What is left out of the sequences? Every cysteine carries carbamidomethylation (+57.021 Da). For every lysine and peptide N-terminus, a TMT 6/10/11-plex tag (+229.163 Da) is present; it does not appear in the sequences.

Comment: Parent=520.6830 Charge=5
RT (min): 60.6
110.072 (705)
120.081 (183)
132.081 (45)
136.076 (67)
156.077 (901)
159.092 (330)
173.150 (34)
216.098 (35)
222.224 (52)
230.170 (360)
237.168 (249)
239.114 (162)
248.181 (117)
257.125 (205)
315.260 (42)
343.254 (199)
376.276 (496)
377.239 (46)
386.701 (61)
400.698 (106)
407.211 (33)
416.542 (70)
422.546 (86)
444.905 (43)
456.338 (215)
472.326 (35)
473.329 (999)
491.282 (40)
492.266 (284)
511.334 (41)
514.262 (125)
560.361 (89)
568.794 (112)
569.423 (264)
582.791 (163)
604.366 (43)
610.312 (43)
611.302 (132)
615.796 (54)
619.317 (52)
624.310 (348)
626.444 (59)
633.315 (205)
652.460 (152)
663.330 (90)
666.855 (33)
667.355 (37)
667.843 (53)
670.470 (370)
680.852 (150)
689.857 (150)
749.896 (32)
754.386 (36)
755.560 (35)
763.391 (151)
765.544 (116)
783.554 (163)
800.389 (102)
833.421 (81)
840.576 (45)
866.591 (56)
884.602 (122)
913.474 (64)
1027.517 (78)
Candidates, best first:
1) FN[Deamidated]GGGHINHTIFWTNLSPK - 95%
Intensity explained: 58%; Bonds covered: 13 of 18; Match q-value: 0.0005; Protein's organism: Mus musculus; Observed mass: 2598.379 Da; Order not fixed by the main ion series: W13-L16
Peak identities:
110.072 (705) <Imm-H>
120.081 (183) <Imm-F>
132.081 (45) <?>
136.076 (67) <?>
156.077 (901) <?>
159.092 (330) <Imm-W>
173.150 (34) <?>
216.098 (35) <int TN>
222.224 (52) <?>
230.170 (360) <cleaved tag>
237.168 (249) <y(2)++>
239.114 (162) <int HT>
248.181 (117) <?>
257.125 (205) <?>
315.260 (42) <?>
343.254 (199) <?>
376.276 (496) <y(1)+>
377.239 (46) <b(1)+>
386.701 (61) <?>
400.698 (106) <b(6)++>
407.211 (33) <?>
416.542 (70) <?>
422.546 (86) <b(10)+++>
444.905 (43) <?>
456.338 (215) <?>
472.326 (35) <?>
473.329 (999) <y(2)+>
491.282 (40) <?>
492.266 (284) <b(2)+>
511.334 (41) <?>
514.262 (125) <b(8)++>
560.361 (89) <y(3)+>
568.794 (112) <?>
569.423 (264) <?>
582.791 (163) <b(9)++>
604.366 (43) <?>
610.312 (43) <?>
611.302 (132) <?>
615.796 (54) <?>
619.317 (52) <?>
624.310 (348) <b(10)-H2O++>
626.444 (59) <?>
633.315 (205) <b(10)++>
652.460 (152) <?>
663.330 (90) <b(5)+>
666.855 (33) <?>
667.355 (37) <?>
667.843 (53) <?>
670.470 (370) <?>
680.852 (150) <b(11)-H2O++>
689.857 (150) <b(11)++>
749.896 (32) <?>
754.386 (36) <b(12)-H2O++>
755.560 (35) <?>
763.391 (151) <b(12)++>
765.544 (116) <?>
783.554 (163) <?>
800.389 (102) <b(6)+>
833.421 (81) <?>
840.576 (45) <?>
866.591 (56) <?>
884.602 (122) <?>
913.474 (64) <b(7)+>
1027.517 (78) <b(8)+>

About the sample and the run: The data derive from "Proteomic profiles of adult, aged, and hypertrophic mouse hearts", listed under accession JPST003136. Taxonomy: Mus musculus. The study examines how protein isoform usage in the mouse heart changes with age and with isoproterenol-induced pathological hypertrophy, compared with the fetal gene program. Adult and aged mice of both sexes received saline or isoproterenol by osmotic pump for 7 or 14 days. Left ventricle proteomes were multiplexed with TMT 10-plex. Sample details: strain: C57BL/6J; material: heart left ventricle. The proteins were cleaved with trypsin. Acquisition details: instrument Q Exactive, fragmentation HCD.